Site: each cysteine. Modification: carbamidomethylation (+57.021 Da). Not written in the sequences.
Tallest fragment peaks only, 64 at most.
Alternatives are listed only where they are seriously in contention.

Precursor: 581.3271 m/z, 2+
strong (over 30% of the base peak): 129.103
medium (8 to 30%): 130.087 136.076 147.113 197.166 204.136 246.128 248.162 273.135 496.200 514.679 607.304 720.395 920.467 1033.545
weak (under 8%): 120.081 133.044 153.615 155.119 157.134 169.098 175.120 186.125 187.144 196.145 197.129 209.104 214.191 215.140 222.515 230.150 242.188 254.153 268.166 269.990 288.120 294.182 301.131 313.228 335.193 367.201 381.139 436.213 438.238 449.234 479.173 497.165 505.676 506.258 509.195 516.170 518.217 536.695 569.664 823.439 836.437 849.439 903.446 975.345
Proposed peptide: KLAEITGNSTK
Confidence in the match: secure
Chemical formula: C49H88N14O18
Calculated mass: 1160.6401 Da
Mass error: -0.4 ppm
Share of listed intensity explained: 56%
Order not shown by the fragments: none
Matched peaks: y1-H2O = 129.10 | y9 = 920.47 | y1-NH3 = 130.09 | y1 = 147.11 | y10 = 1033.55 | y6 = 607.30 | y7 = 720.40 | y2 = 248.16 | y5 = 506.26 | y8 = 849.44 | b2 = 242.19 | y9-NH3 = 903.45 | y3 = 335.19 | a2 = 214.19 | y2-H2O = 230.15 | y4 = 449.23 | b3 = 313.23

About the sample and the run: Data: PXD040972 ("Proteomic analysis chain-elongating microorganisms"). The peptides come from proteins digested with trypsin. MS instrument: Q Exactive | fragmentation: HCD.